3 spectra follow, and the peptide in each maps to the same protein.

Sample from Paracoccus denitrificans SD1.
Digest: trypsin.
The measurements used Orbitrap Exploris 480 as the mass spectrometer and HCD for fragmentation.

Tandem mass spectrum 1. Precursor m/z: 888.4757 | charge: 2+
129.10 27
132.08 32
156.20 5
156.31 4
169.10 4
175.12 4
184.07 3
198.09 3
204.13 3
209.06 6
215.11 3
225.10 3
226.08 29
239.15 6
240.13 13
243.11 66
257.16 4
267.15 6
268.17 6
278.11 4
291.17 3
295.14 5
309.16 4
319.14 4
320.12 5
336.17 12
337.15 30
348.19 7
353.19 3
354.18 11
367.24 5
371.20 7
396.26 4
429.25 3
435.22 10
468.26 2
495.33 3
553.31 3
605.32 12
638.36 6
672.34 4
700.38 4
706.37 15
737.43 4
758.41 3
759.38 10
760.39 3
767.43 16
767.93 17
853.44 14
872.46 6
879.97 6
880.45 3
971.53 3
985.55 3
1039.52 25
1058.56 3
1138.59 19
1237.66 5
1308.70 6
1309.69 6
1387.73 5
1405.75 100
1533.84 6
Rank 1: NQKPAVVWFTGLSGSGK [0.99]
Fragment assignments:
129.10 27 y1-H2O+
132.08 32 ?
156.20 5 ?
156.31 4 ?
169.10 4 internal PA
175.12 4 ?
184.07 3 ?
198.09 3 ?
204.13 3 y2+
209.06 6 ?
215.11 3 a2+
225.10 3 b2-H2O+
226.08 29 b2-NH3+
239.15 6 ?
240.13 13 ?
243.11 66 b2+
257.16 4 internal QK
267.15 6 ?
268.17 6 internal PAV
278.11 4 ?
291.17 3 y3+
295.14 5 ?
309.16 4 ?
319.14 4 ?
320.12 5 ?
336.17 12 ?
337.15 30 ?
348.19 7 y4+
353.19 3 b3-H2O+
354.18 11 b3-NH3+
367.24 5 internal PAVV
371.20 7 b3+
396.26 4 internal KPAV
429.25 3 ?
435.22 10 y5+
468.26 2 b4+
495.33 3 ?
553.31 3 internal PAVVW
605.32 12 y7+
638.36 6 b6+
672.34 4 ?
700.38 4 internal PAVVWF
706.37 15 y8+
737.43 4 b7+
758.41 3 y15-H2O++
759.38 10 ?
760.39 3 ?
767.43 16 y15++
767.93 17 y15++ isotope
853.44 14 y9+
872.46 6 ?
879.97 6 ?
880.45 3 ?
971.53 3 ?
985.55 3 ?
1039.52 25 y10+
1058.56 3 ?
1138.59 19 y11+
1237.66 5 y12+
1308.70 6 y13+
1309.69 6 ?
1387.73 5 y14-H2O+
1405.75 100 y14+
1533.84 6 y15+

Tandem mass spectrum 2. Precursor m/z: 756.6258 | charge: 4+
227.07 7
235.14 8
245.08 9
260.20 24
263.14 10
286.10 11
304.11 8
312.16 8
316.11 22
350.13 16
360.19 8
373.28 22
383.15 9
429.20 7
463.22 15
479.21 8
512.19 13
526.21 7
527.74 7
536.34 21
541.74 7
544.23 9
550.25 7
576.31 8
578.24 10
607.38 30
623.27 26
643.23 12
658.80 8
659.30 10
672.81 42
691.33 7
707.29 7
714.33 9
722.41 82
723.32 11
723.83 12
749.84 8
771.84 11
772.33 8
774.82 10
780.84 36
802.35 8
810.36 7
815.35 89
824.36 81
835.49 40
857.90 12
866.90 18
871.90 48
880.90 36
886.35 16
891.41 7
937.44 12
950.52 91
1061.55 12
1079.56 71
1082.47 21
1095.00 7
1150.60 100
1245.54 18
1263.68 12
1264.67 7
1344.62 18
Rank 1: MNHEMKDPVYVTDSLIAEDIDAYLLK [0.99]
Fragment assignments:
227.07 7 internal ED-H2O
235.14 8 internal VY-CO
245.08 9 internal ED
260.20 24 y2+
263.14 10 internal VY
286.10 11 internal TDS-H2O
304.11 8 internal TDS
312.16 8 internal DPV
316.11 22 internal AED
350.13 16 internal DAY
360.19 8 internal PVY
373.28 22 y3+
383.15 9 b3+
429.20 7 internal IAED
463.22 15 internal IDAY
479.21 8 internal YVTD
512.19 13 b4+
526.21 7 ?
527.74 7 ?
536.34 21 y4+
541.74 7 b9++
544.23 9 ?
550.25 7 ?
576.31 8 ?
578.24 10 ?
607.38 30 y5+
623.27 26 b10++
643.23 12 b5+
658.80 8 ?
659.30 10 ?
672.81 42 b11++
691.33 7 ?
707.29 7 ?
714.33 9 b12-H2O++
722.41 82 y6+
723.32 11 ?
723.83 12 ?
749.84 8 ?
771.84 11 b13-H2O++
772.33 8 b13-NH3++
774.82 10 ?
780.84 36 b13++
802.35 8 ?
810.36 7 ?
815.35 89 b14-H2O++
824.36 81 b14++
835.49 40 y7+
857.90 12 ?
866.90 18 ?
871.90 48 b15-H2O++
880.90 36 b15++
886.35 16 b7+
891.41 7 ?
937.44 12 b16++
950.52 91 y8+
1061.55 12 y9-H2O+
1079.56 71 y9+
1082.47 21 b9+
1095.00 7 b19++
1150.60 100 y10+
1245.54 18 b10+
1263.68 12 y11+
1264.67 7 ?
1344.62 18 b11+

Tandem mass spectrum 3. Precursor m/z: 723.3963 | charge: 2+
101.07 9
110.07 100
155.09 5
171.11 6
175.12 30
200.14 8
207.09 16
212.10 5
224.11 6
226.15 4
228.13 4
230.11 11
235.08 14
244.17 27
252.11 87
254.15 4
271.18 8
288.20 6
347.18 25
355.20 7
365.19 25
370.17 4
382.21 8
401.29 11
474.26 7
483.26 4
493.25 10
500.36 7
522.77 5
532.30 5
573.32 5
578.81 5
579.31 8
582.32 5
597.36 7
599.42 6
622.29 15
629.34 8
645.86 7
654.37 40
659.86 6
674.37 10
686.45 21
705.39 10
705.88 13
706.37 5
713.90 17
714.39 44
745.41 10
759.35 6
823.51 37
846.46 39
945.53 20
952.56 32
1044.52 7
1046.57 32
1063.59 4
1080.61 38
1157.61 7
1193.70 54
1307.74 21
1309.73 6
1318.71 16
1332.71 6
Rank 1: IGTQTVTATVTEPK [0.99]
Fragment assignments:
101.07 9 immonium Q
110.07 100 ?
155.09 5 ?
171.11 6 b2+
175.12 30 ?
200.14 8 ?
207.09 16 ?
212.10 5 ?
224.11 6 ?
226.15 4 y2-H2O+
228.13 4 ?
230.11 11 ?
235.08 14 ?
244.17 27 y2+
252.11 87 ?
254.15 4 b3-H2O+
271.18 8 ?
288.20 6 ?
347.18 25 ?
355.20 7 y3-H2O+
365.19 25 ?
370.17 4 ?
382.21 8 b4-H2O+
401.29 11 ?
474.26 7 y4+
483.26 4 b5-H2O+
493.25 10 ?
500.36 7 ?
522.77 5 ?
532.30 5 ?
573.32 5 y5+
578.81 5 y11-H2O++
579.31 8 y11-NH3++
582.32 5 b6-H2O+
597.36 7 ?
599.42 6 ?
622.29 15 ?
629.34 8 y12-H2O++
645.86 7 ?
654.37 40 ?
659.86 6 ?
674.37 10 y6+
686.45 21 ?
705.39 10 ?
705.88 13 ?
706.37 5 ?
713.90 17 ?
714.39 44 precursor-H2O++
745.41 10 y7+
759.35 6 ?
823.51 37 ?
846.46 39 y8+
945.53 20 y9+
952.56 32 ?
1044.52 7 ?
1046.57 32 y10+
1063.59 4 ?
1080.61 38 ?
1157.61 7 y11-NH3+
1193.70 54 ?
1307.74 21 ?
1309.73 6 ?
1318.71 16 ?
1332.71 6 y13+
Probable second peptide in the scan: HNLQEHSVVLIR, charge 2, m/z 722.90; its peaks: y1+ 175.12, b2+ 252.11, y2+ 288.20, b3+ 365.19, y3+ 401.29, b4+ 493.25, y4+ 500.36, y5+ 599.42, b5+ 622.29, y6+ 686.45, b6+ 759.35, y7+ 823.51, y8+ 952.56, b9+ 1044.52, y9+ 1080.61, y10+ 1193.70, y11+ 1307.74

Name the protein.
Multifunctional fusion protein (cysC, A1BAB6).

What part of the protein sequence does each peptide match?
MNHEMKDPVYVTDSLIAEDIDAYLLK (1-26), IGTQTVTATVTEPK (364-377), NQKPAVVWFTGLSGSGK (466-482).

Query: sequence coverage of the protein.
9% (57 of 640 residues).